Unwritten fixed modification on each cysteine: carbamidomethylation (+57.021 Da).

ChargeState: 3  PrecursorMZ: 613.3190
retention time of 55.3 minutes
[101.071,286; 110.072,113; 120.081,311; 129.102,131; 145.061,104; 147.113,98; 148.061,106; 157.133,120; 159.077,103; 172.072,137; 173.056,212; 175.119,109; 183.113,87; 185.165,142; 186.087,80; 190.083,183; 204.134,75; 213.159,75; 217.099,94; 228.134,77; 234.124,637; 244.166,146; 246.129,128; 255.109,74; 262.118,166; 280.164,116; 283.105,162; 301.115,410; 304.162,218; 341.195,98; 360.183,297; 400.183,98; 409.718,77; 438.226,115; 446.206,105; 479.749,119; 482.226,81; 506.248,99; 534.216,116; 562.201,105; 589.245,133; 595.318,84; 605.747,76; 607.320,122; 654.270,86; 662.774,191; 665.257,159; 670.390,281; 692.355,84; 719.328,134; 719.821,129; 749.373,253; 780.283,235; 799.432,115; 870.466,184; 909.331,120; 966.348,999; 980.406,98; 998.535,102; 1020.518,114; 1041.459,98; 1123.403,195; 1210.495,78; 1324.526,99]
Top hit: DRPHVNVGTIGHVDHGK
P(correct): 99%
Next best: nothing close
Modifications: none
Elemental formula: C78H124N28O24
Precursor error: +0.5 ppm
Cleavages seen: 9 of 16
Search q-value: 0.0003
Protein: Elongation factor Tu, mitochondrial (TUFM, P84172)
Order not shown by the fragments: D1-H4, V5-N6, T9-I10, H12-D14
Matched peaks: 110.072 = Imm-H, 129.102 = y1-18, 147.113 = y1, 204.134 = y2, 255.109 = b2-17, 341.195 = y3, 360.183 = b6(2+), 409.718 = b7(2+), 438.226 = b8(2+), 479.749 = b9-18(2+), 506.248 = b4, 607.320 = precursor-18(3+), 692.355 = y6, 749.373 = y7, 1020.518 = y10
Looks chimeric with: DGQVINETSQHHDDLE/3 at m/z 612.94, with 148.061 = y1, 173.056 = b2, 301.115 = b3, 400.183 = b4, 980.406 = y8, 1210.495 = y10

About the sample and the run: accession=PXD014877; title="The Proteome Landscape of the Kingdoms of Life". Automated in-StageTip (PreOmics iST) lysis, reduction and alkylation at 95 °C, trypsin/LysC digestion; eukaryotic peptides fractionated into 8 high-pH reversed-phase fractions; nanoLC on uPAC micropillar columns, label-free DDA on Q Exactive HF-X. Sample details: organism: Gallus gallus; fraction: high-pH fraction 7. The digesting enzyme was trypsin. Fragmentation technique: HCD.